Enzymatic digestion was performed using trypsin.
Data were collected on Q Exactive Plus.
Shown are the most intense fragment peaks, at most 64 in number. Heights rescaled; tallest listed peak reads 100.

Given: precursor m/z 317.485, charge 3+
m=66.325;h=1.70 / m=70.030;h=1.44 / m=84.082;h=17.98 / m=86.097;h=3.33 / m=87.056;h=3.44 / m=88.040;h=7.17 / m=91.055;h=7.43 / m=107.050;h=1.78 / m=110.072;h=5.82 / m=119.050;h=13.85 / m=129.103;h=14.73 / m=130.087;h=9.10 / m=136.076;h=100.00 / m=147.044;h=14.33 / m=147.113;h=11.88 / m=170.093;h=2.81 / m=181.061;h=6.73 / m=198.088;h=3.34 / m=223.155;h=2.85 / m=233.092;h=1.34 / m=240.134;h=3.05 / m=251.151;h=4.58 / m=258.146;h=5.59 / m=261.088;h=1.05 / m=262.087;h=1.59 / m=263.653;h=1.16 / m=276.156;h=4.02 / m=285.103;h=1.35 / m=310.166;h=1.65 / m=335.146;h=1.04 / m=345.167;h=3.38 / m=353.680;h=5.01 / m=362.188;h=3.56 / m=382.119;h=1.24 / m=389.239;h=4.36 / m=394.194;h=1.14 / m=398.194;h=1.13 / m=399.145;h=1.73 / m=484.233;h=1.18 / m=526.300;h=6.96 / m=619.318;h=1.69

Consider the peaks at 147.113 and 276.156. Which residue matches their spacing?
Subtraction gives 129.043, which matches the residue mass of glutamate (E) (129.043).

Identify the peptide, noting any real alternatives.
YNM(ox)HLEK [almost certain]

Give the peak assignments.
147.11	y(1)
276.16	y(2)
389.24	y(3)
526.30	y(4)
263.65	y(4) 2+
394.19	y(6) 2+
129.10	y(1)-H2O
130.09	y(1)-NH3
258.15	y(2)-H2O
261.09	b(2)-NH3
223.16	internal HL-CO
251.15	internal HL
262.09	internal NM(ox)
285.10	internal M(ox)H
399.15	internal NM(ox)H
84.08	immonium K-NH3
86.10	immonium L/I
87.06	immonium N
110.07	immonium H
136.08	immonium Y

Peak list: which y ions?
y1, y2, y3, y4 and y6.

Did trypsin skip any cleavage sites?
No missed sites.